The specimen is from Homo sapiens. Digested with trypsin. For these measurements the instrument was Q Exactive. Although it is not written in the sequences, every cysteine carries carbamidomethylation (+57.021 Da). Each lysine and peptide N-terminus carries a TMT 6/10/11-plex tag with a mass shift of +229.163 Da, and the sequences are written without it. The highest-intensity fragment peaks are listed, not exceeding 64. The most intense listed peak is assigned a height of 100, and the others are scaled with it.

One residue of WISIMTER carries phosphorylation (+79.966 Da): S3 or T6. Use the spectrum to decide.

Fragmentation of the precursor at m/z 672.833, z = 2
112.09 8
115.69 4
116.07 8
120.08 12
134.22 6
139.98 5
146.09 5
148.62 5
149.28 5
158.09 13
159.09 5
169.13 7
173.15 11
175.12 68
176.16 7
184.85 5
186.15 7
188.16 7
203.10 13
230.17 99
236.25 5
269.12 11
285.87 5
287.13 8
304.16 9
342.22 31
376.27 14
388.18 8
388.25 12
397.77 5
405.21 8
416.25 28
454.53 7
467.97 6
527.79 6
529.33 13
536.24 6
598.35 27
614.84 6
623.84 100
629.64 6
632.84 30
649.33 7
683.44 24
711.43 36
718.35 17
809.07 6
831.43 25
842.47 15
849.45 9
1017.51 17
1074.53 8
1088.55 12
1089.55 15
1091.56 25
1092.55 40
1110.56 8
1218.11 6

Supporting ion data: y3 at 405.21, y4 at 536.24 and y5 at 649.33. Fit: S3, not T6. Localized to S3: WIS[+79.9663]IMTER.

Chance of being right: 99%
Matched peaks: {"immonium R-NH3": 112.09, "y1-NH3": 158.09, "immonium W": 159.09, "y1": 175.12, "tag ion": 230.17, "y2-NH3": 287.13, "y2": 304.16, "y3-NH3": 388.18, "a1": 388.25, "y3": 405.21, "b1": 416.25, "b2": 529.33, "y4": 536.24, "b3-H3PO4": 598.35, "prec-H3PO4^2+": 623.84, "y5": 649.33, "b4-H3PO4": 711.43, "y6-H3PO4": 718.35, "y7-H3PO4": 831.43, "b5-H3PO4": 842.47}